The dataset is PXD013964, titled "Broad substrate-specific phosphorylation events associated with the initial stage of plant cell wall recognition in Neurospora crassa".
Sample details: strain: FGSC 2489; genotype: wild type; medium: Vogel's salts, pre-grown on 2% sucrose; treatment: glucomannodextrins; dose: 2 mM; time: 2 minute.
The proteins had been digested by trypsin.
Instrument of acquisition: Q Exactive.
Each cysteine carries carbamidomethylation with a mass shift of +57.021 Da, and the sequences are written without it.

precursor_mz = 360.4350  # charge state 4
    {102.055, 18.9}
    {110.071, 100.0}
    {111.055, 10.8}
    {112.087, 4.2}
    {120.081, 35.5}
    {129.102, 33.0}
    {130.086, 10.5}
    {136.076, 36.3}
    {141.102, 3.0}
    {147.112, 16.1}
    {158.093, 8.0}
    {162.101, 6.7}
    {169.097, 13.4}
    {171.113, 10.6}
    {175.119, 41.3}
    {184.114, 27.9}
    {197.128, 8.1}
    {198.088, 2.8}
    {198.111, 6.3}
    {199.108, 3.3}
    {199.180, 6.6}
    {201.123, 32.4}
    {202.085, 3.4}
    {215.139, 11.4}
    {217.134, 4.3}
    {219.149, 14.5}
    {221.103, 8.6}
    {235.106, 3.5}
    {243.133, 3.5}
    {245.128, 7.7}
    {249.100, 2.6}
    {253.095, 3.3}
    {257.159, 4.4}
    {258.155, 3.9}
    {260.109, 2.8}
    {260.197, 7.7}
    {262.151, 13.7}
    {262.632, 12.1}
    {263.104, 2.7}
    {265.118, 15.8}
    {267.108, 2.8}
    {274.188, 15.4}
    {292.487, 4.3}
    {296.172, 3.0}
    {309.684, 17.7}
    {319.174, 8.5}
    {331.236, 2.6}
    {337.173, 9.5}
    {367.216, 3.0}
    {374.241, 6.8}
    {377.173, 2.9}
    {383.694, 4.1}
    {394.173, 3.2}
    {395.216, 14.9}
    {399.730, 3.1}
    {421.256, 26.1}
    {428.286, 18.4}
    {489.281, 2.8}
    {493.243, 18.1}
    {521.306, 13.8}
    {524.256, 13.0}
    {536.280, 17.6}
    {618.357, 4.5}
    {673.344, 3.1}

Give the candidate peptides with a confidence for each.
{"RTHELEHDFVR": 0.99}

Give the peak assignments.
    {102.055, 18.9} immonium E
    {110.071, 100.0} immonium H
    {111.055, 10.8} ?
    {112.087, 4.2} immonium R-NH3
    {120.081, 35.5} immonium F
    {129.102, 33.0} ?
    {130.086, 10.5} ?
    {136.076, 36.3} ?
    {141.102, 3.0} ?
    {147.112, 16.1} ?
    {158.093, 8.0} y1-NH3
    {162.101, 6.7} ?
    {169.097, 13.4} ?
    {171.113, 10.6} ?
    {175.119, 41.3} y1
    {184.114, 27.9} ?
    {197.128, 8.1} ?
    {198.088, 2.8} ?
    {198.111, 6.3} b3^2
    {199.108, 3.3} ?
    {199.180, 6.6} ?
    {201.123, 32.4} ?
    {202.085, 3.4} ?
    {215.139, 11.4} internal-EL-CO
    {217.134, 4.3} ?
    {219.149, 14.5} ?
    {221.103, 8.6} ?
    {235.106, 3.5} internal-DF-CO
    {243.133, 3.5} internal-EL
    {245.128, 7.7} ?
    {249.100, 2.6} internal-HE-H2O
    {253.095, 3.3} internal-HD
    {257.159, 4.4} y2-NH3
    {258.155, 3.9} b2
    {260.109, 2.8} ?
    {260.197, 7.7} ?
    {262.151, 13.7} ?
    {262.632, 12.1} b4^2
    {263.104, 2.7} internal-DF
    {265.118, 15.8} ?
    {267.108, 2.8} internal-HE
    {274.188, 15.4} y2
    {292.487, 4.3} ?
    {296.172, 3.0} ?
    {309.684, 17.7} ?
    {319.174, 8.5} b5^2
    {331.236, 2.6} ?
    {337.173, 9.5} y5^2
    {367.216, 3.0} a3
    {374.241, 6.8} ?
    {377.173, 2.9} ?
    {383.694, 4.1} b6^2
    {394.173, 3.2} ?
    {395.216, 14.9} b3
    {399.730, 3.1} ?
    {421.256, 26.1} y3
    {428.286, 18.4} ?
    {489.281, 2.8} ?
    {493.243, 18.1} ?
    {521.306, 13.8} ?
    {524.256, 13.0} b4
    {536.280, 17.6} y4
    {618.357, 4.5} ?
    {673.344, 3.1} y5

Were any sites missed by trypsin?
n = 1; after R1.

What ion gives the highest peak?
You are looking at immonium H at m/z 110.071, which corresponds to the immonium ion of histidine.